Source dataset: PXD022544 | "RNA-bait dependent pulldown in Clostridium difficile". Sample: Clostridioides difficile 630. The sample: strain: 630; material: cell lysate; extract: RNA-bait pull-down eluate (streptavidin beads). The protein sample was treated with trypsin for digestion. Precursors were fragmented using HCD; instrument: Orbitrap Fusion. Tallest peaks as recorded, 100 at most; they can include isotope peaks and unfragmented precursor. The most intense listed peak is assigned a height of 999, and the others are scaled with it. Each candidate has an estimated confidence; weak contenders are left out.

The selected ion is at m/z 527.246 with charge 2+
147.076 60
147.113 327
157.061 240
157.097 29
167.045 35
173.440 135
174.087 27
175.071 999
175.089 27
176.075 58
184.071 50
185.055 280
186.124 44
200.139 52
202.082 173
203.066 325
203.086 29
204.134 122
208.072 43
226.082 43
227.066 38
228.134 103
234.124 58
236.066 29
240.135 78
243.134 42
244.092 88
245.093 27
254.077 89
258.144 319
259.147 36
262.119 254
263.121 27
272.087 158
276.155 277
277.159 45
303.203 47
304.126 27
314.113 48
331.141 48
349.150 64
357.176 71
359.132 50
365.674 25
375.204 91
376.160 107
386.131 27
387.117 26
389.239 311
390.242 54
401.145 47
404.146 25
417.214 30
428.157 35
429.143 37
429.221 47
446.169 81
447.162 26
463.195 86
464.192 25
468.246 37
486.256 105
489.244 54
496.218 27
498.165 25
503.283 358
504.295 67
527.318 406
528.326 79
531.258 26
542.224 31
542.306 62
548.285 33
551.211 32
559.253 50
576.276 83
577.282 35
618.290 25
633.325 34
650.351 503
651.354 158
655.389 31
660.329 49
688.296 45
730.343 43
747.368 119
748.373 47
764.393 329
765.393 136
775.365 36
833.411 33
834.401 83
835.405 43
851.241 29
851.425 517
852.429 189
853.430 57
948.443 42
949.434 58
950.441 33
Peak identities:
175.07: a2
851.43: y7
650.35: y5
503.28: y4
764.39: y6
147.11: y1
203.07: b2
258.14: y2-18
389.24: y3
185.06: b2-18
276.16: y2
262.12: internal NF
852.43: y7 13C
202.08: internal SN
651.35: y5 13C
272.09: b3-18
765.39: y6 13C
747.37: y6-17
376.16: internal NFN
486.26: y4-17
228.13: internal NL
375.20: internal FNL
463.20: internal SNFN
834.40: y7-17
357.18: internal NLE
349.15: internal SNF
234.12: internal NF-28
176.08: a2 13C
853.43: y7 13C2
390.24: y3 13C
489.24: internal NFNL
200.14: internal NL-28
184.07: internal SN-18
331.14: internal SNF-18
748.37: y6-17 13C
277.16: y2 13C
835.41: y7-17 13C
243.13: internal LE
259.15: y2-18 13C
633.33: y5-17
833.41: y7-18
551.21: b5
417.21: y7-18^2
203.09: internal SN 13C
386.13: b4-18
263.12: internal NF 13C
174.09: internal SN-28
387.12: b4-17
Match: DSSNFNLEK (99%)
Molecular formula: C44H68N12O18
Calculated monoisotopic mass: 1052.4775 Da
Matched intensity: 71%
Bonds covered: 7 of 8
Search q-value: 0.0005
Protein match: Fic family protein (CD630_15420, Q18C64)
Protein positions: 65-73
Taxon: Clostridioides difficile
Observed mass: 1052.477 Da